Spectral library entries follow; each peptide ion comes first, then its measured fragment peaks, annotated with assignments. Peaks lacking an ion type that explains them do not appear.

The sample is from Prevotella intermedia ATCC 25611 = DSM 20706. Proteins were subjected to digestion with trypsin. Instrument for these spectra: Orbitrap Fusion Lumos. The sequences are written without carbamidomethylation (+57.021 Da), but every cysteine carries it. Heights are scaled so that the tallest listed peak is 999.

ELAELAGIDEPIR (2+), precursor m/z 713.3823
moz:175.119; I:731; assignment:y1 / moz:215.139; I:781; assignment:a2 / moz:243.133; I:313; assignment:b2 / moz:314.171; I:278; assignment:b3 / moz:629.325; I:324; assignment:y5
moz:799.431; I:999; assignment:y7 / moz:870.469; I:987; assignment:y8 / moz:983.545; I:390; assignment:y9
Match probability: 99%